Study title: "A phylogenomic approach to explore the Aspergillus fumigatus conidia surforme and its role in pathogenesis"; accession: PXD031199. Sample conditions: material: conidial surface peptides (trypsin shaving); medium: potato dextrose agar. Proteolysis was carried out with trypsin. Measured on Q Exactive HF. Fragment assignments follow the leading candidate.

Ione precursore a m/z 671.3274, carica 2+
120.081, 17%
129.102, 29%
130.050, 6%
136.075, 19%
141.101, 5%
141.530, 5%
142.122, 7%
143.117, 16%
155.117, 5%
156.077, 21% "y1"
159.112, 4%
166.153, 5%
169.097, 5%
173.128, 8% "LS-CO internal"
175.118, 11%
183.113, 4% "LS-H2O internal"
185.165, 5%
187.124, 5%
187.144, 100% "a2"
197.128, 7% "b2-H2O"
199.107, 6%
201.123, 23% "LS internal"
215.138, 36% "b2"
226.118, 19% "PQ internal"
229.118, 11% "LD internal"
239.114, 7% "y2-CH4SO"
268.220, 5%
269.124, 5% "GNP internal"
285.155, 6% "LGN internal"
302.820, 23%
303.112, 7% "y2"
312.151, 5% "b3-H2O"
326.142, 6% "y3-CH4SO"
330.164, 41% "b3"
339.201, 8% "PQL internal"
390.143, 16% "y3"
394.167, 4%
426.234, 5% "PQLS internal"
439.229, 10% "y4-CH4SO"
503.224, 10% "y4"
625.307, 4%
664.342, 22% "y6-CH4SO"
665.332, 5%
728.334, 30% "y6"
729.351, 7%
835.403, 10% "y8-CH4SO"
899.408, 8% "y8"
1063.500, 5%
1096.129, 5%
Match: TLDLGNPQLSM[Oxidation]H
Chance of being right: 99%
Runners-up: nothing close
Modifications: oxidation on M11; Molecular formula: C56H92N16O20S; Calculated mass: 1340.6395 Da; Error: +0.6 ppm; Matched intensity: 67%; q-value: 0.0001; Observed mass: 1340.640 Da; Specificity: one end was not made by the enzyme; Order taken from the database: T1-L2, G5-N6, P7-Q8